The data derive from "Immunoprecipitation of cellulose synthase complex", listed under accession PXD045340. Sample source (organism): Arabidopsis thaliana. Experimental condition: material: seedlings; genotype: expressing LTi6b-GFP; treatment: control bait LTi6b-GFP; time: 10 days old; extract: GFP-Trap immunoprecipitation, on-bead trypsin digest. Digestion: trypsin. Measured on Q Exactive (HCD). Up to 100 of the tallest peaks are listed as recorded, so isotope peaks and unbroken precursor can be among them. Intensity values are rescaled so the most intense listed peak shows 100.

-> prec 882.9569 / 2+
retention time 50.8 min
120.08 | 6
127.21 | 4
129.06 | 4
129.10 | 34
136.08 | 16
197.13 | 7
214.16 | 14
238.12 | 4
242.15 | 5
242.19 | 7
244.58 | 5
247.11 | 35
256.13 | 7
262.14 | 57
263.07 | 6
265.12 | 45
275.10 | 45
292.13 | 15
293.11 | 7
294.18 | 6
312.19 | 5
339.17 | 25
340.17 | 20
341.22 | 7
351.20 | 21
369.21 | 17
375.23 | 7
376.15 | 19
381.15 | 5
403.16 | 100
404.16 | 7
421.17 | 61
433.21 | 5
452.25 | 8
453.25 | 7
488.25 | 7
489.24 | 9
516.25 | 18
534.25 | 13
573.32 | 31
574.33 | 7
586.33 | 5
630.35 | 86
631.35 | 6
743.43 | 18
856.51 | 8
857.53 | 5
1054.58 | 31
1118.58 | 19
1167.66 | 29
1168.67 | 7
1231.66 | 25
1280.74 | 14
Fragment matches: [(403.16, "b3-H2O+"), (630.35, "y6+"), (421.17, "b3+"), (262.14, "y2+"), (265.12, "a2+"), (275.10, "b2-H2O+"), (573.32, "y5+"), (1054.58, "y10-CH4SO+"), (1167.66, "y11-CH4SO+"), (1231.66, "y11+"), (1118.58, "y10+"), (376.15, "internal IDM[Oxidation]"), (743.43, "y7+"), (516.25, "b4-H2O+"), (369.21, "internal IGPT"), (136.08, "Y immonium"), (292.13, "internal YQ"), (214.16, "internal QI-CO"), (1280.74, "y12-CH4SO+"), (534.25, "b4+"), (489.24, "internal IIDM[Oxidation]"), (856.51, "y8+"), (375.23, "y3+"), (293.11, "b2+"), (256.13, "internal GPT"), (1168.67, "y11-CH4SO+ 13C"), (242.19, "internal LK"), (574.33, "y5+ 13C"), (404.16, "b3-H2O+ 13C"), (631.35, "y6+ 13C"), (294.18, "internal PTL-H2O"), (263.07, "internal DM[Oxidation]"), (312.19, "internal PTL"), (242.15, "internal QI"), (238.12, "internal GPT-H2O")]
Plausible peptides:
- EYQIIDM[Oxidation]LIGPTLKD, firm
Share of listed intensity explained: 79%
Backbone bonds with an ion: 10 of 14
Termini: one end was not made by the enzyme
Stretches of unproven order: E1-Y2, D6-M7, P11-T12, K14-D15